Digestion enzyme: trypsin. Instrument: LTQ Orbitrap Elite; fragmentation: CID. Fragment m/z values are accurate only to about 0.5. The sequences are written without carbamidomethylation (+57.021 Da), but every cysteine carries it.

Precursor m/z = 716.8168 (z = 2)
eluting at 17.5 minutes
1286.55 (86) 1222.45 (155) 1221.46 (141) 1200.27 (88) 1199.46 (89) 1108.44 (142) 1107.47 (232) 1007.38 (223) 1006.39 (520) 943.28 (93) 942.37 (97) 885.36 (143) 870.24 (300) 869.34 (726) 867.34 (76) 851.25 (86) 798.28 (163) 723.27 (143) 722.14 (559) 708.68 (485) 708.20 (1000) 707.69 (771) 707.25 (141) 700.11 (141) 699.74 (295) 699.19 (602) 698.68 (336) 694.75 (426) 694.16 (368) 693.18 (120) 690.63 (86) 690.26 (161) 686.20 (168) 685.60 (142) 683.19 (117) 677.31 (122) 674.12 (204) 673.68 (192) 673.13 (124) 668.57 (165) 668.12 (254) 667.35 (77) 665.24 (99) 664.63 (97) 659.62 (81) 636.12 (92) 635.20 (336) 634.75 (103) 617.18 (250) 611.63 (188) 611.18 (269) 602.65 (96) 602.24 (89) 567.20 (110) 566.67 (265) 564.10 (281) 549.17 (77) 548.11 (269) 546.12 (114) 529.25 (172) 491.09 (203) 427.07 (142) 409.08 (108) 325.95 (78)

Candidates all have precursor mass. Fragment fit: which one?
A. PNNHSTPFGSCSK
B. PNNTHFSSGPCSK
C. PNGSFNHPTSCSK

B, namely PNNTHFSSGPCSK.

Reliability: confident
Matched peaks: b3 = 325.95, b4-H2O = 409.08, b4 = 427.07, y4 = 491.09, b5-H2O = 546.12, y5 = 548.11, y5 M+1 = 549.17, b5 = 564.10, y11 2+ = 611.18, y6-H2O = 617.18, y6 = 635.20, y6 M+1 = 636.12, a6 = 683.19, b6-H2O = 693.18, b6-NH3 = 694.16, precursor-H2O 2+ = 708.20, y7 = 722.14, y7 M+1 = 723.27, b7 = 798.28, y8-H2O = 851.25, b8-H2O = 867.34, y8 = 869.34, y8 M+1 = 870.24, b8 = 885.36, b9 = 942.37, y9 = 1006.39, y9 M+1 = 1007.38, y10 = 1107.47, y10 M+1 = 1108.44, b11 = 1199.46, y11 = 1221.46, b12 = 1286.55